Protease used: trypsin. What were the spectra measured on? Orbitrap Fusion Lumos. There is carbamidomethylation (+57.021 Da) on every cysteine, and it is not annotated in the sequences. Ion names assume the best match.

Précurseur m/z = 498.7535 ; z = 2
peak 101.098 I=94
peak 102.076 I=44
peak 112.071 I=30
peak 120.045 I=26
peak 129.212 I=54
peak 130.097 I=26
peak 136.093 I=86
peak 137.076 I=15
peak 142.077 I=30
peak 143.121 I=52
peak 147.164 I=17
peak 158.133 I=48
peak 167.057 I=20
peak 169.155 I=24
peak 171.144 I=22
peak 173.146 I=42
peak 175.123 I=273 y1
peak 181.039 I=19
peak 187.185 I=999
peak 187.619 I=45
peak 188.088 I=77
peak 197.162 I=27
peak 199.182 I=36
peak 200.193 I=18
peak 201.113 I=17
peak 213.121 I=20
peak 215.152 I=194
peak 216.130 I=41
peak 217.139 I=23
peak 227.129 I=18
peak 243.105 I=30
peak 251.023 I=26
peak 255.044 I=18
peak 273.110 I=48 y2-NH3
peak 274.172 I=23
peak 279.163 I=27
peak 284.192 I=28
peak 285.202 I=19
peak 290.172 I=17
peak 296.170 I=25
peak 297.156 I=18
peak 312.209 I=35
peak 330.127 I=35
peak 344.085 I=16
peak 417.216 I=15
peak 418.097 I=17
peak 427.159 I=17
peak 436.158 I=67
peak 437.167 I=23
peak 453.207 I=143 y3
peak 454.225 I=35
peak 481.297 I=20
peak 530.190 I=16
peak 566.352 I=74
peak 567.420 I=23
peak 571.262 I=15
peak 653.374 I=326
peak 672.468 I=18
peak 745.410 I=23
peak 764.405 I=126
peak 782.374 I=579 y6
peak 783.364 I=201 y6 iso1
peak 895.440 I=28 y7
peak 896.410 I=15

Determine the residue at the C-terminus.
Arginine (R)

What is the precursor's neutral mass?
Evaluating 2 × (m/z − 1.00728) gives 995.492 Da.

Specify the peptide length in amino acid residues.
The peptide has 8 residues.

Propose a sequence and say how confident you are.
{"TLESIYDR": "firm, 98%"}

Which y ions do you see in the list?
y1, y3, y6 and y7.

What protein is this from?
Ocp3 (OCP3, B0F9V8), residues 283 to 290.

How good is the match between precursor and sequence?
Taking 498.7535 as the calculated m/z, the error equals +0.1 ppm.